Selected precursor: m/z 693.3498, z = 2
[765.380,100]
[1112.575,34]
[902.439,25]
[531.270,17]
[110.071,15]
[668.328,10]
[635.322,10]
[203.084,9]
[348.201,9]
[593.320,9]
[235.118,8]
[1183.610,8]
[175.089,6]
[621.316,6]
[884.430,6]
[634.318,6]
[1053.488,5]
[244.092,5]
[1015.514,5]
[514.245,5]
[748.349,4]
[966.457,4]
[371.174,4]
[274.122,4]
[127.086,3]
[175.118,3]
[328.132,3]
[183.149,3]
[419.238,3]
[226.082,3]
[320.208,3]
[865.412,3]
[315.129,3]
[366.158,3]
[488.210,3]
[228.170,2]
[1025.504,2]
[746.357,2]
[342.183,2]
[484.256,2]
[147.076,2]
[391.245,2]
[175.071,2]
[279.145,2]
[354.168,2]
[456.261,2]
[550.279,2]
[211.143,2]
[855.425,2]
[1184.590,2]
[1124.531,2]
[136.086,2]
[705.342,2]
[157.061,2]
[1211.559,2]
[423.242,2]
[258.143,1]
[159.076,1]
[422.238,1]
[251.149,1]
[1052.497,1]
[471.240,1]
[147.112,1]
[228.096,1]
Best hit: AMAPLHPHPAGMR
Estimated confidence: near certain
Chemical formula: C60H96N20O14S2
Theoretical neutral mass: 1384.6856 Da
Bonds covered: 8 of 12
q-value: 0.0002
Order not shown by the fragments: A1-M2, P9-M12
Peak assignments:
[765.380,100] y7
[1112.575,34] y10
[902.439,25] y8
[531.270,17] y5
[110.071,15] Imm-H
[668.328,10] y6
[635.322,10] n/a
[203.084,9] b2
[348.201,9] internal-PLH
[593.320,9] a6
[235.118,8] internal-HP
[1183.610,8] y11
[175.089,6] a2
[621.316,6] b6
[884.430,6] n/a
[634.318,6] n/a
[1053.488,5] n/a
[244.092,5] n/a
[1015.514,5] y9
[514.245,5] y5-NH3
[748.349,4] y7-NH3
[966.457,4] n/a
[371.174,4] b4
[274.122,4] b3
[127.086,3] n/a
[175.118,3] y1
[328.132,3] n/a
[183.149,3] internal-PL-CO
[419.238,3] internal-APLH
[226.082,3] n/a
[320.208,3] n/a
[865.412,3] n/a
[315.129,3] n/a
[366.158,3] n/a
[488.210,3] n/a
[228.170,2] n/a
[1025.504,2] n/a
[746.357,2] n/a
[342.183,2] n/a
[484.256,2] b5
[147.076,2] n/a
[391.245,2] n/a
[175.071,2] n/a
[279.145,2] n/a
[354.168,2] n/a
[456.261,2] a5
[550.279,2] n/a
[211.143,2] internal-PL
[855.425,2] b8
[1184.590,2] n/a
[1124.531,2] n/a
[136.086,2] n/a
[705.342,2] n/a
[157.061,2] n/a
[1211.559,2] n/a
[423.242,2] n/a
[258.143,1] n/a
[159.076,1] n/a
[422.238,1] n/a
[251.149,1] internal-LH
[1052.497,1] n/a
[471.240,1] n/a
[147.112,1] n/a
[228.096,1] n/a

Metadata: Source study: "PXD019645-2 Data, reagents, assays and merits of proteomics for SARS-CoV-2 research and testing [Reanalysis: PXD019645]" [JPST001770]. Cell line proteomes, deep-scale with peptide fractionation; LC-MS/MS on an Orbitrap Fusion Lumos; reanalysed with MaxQuant. The digesting enzyme was trypsin. Instrument used: Orbitrap Fusion Lumos.